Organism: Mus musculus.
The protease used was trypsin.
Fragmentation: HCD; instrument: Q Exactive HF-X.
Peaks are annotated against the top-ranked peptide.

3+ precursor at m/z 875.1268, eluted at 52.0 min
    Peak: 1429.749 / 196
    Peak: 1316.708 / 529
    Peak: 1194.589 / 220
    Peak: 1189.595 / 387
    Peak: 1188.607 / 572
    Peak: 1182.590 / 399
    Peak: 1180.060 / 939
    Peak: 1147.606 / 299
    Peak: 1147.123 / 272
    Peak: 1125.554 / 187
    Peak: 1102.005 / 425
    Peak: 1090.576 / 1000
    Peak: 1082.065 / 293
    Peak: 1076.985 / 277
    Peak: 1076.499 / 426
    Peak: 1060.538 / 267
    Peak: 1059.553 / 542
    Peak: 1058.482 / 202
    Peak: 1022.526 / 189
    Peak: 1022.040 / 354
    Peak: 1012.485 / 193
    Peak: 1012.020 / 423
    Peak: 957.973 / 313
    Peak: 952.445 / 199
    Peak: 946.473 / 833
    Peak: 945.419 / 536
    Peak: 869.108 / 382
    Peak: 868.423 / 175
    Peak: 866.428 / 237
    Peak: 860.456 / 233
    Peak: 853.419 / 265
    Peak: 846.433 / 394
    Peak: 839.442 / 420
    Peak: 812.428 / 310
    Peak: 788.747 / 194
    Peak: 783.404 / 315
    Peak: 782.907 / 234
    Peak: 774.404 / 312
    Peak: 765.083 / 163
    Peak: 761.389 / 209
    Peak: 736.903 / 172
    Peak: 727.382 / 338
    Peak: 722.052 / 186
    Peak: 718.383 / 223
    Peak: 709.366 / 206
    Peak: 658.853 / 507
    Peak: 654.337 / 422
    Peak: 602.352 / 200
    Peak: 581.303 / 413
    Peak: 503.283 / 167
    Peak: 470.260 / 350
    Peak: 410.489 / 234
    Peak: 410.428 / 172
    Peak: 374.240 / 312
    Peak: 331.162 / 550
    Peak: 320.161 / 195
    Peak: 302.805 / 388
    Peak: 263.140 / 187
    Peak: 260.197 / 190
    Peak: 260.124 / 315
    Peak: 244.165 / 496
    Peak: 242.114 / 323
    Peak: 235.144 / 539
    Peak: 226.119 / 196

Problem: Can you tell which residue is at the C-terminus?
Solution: K, lysine.

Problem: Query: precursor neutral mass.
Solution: Neutral mass: 2622.359 Da; formula: (m/z − 1.00728) × 3.

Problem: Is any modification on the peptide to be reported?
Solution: No modification to report.

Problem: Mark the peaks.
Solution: 260.20 is y2+ +LK, 374.24 is y3+ +N, 503.28 is y4+ +E, 602.35 is y5+ +V, 946.47 is y8+ +SQE, 1059.55 is y9+ +L, 1188.61 is y10+ +E, 1316.71 is y11+ +K, 658.85 is y11++, 1022.04 is y17++, 1090.58 is y18++ +H, 1147.12 is y19++ +L, 812.43 is y21+++ +AA, 260.12 is b3+ +STA, 331.16 is b4+ +A, 581.30 is b6+ +LH, 709.37 is b7+ +Q, 952.45 is b9+ +EN, 1194.59 is b11+ +NK, 654.34 is b12++ +I, 718.38 is b13++ +K, 782.91 is b14++ +E, 839.44 is b15++ +L, 1125.55 is b20++, 1182.59 is b21++ +N, 1082.07 is y18-NH3++, 242.11 is b3-H2O+, 774.40 is b14-NH3++, 869.11 is precursor-H2O+++, 783.40 is b14++ isotope

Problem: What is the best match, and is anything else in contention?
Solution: STAALHQENNKIKELSQEVENLK
Estimated probability: 99%